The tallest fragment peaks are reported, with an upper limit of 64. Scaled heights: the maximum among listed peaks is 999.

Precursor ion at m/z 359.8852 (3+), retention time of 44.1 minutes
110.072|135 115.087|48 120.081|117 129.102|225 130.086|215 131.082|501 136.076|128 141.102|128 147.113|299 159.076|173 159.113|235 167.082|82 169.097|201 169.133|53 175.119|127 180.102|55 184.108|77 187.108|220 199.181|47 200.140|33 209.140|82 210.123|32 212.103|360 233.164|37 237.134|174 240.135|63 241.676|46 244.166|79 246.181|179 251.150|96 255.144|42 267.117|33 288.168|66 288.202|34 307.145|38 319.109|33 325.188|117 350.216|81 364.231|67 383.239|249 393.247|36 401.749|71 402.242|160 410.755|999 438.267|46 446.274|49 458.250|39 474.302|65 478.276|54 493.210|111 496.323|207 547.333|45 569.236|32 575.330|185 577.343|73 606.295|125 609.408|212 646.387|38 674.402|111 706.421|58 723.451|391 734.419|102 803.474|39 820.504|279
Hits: {"VSAPNLLHVK": "high"}
Modifications: none
Protein: Ribosome quality control complex subunit NEMF (Nemf, Q8CCP0)
Position in protein: 1053-1062
Protein's organism: Mus musculus
Measured neutral mass: 1076.634 Da
Ion assignments:
110.072|135[immonium H] 115.087|48[unknown] 120.081|117[unknown] 129.102|225[y1-H2O] 130.086|215[y1-NH3] 131.082|501[internal-SA-CO] 136.076|128[unknown] 141.102|128[unknown] 147.113|299[y1] 159.076|173[internal-SA] 159.113|235[a2] 167.082|82[unknown] 169.097|201[b2-H2O] 169.133|53[unknown] 175.119|127[unknown] 180.102|55[unknown] 184.108|77[internal-PN-CO] 187.108|220[b2] 199.181|47[unknown] 200.140|33[unknown] 209.140|82[internal-HV-CO] 210.123|32[unknown] 212.103|360[internal-PN] 233.164|37[unknown] 237.134|174[internal-HV] 240.135|63[b3-H2O] 241.676|46[unknown] 244.166|79[unknown] 246.181|179[y2] 251.150|96[internal-LH] 255.144|42[unknown] 267.117|33[unknown] 288.168|66[unknown] 288.202|34[unknown] 307.145|38[unknown] 319.109|33[unknown] 325.188|117[internal-PNL] 350.216|81[internal-LHV] 364.231|67[internal-LLH] 383.239|249[y3] 393.247|36[unknown] 401.749|71[unknown] 402.242|160[y7-NH3++] 410.755|999[y7++] 438.267|46[unknown] 446.274|49[y8++] 458.250|39[unknown] 474.302|65[unknown] 478.276|54[internal-NLLH] 493.210|111[unknown] 496.323|207[y4] 547.333|45[unknown] 569.236|32[unknown] 575.330|185[internal-PNLLH] 577.343|73[unknown] 606.295|125[unknown] 609.408|212[y5] 646.387|38[unknown] 674.402|111[internal-PNLLHV] 706.421|58[y6-NH3] 723.451|391[y6] 734.419|102[unknown] 803.474|39[y7-NH3] 820.504|279[y7]

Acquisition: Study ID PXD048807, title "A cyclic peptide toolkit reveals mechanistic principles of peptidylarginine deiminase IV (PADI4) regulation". The sample was taken from Mus musculus. Conditions of this sample: strain: E14 mouse embryonic stem cells; material: cell lysate; genotype: stable expression of human PADI4; extract: cyclic peptide pull-down. Cleaved with trypsin. Precursors were fragmented using HCD; instrument: Q Exactive.